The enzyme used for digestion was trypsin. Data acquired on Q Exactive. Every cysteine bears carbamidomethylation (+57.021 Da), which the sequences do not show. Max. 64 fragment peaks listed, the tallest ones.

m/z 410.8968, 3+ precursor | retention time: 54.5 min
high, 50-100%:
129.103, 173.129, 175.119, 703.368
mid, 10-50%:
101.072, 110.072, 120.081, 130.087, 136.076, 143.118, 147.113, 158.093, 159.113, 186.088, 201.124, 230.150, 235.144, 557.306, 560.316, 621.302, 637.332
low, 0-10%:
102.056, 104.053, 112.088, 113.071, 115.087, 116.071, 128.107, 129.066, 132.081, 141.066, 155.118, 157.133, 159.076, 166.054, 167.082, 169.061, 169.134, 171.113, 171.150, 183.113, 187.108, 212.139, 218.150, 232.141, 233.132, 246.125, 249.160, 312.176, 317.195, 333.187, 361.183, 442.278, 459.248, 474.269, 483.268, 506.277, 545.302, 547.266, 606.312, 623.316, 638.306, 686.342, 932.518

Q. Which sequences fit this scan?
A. LGQTKPFFHR (secure)

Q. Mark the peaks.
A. 175.119 y(1) | 312.176 y(2) | 459.248 y(3) | 606.312 y(4) | 703.368 y(5) | 932.518 y(7) | 171.113 b(2) | 158.093 y(1)-NH3 | 686.342 y(5)-NH3 | 143.118 a(2) | 474.269 int TKPF | 101.072 Imm-Q | 110.072 Imm-H | 112.088 Imm-R-NH3 | 120.081 Imm-F

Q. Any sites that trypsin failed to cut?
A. No.

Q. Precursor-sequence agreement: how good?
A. Theoretical m/z 410.8963; mass error +1.3 ppm.

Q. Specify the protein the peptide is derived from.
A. Alanine--tRNA ligase (alaS, Q7WHL6), residues 320 to 329.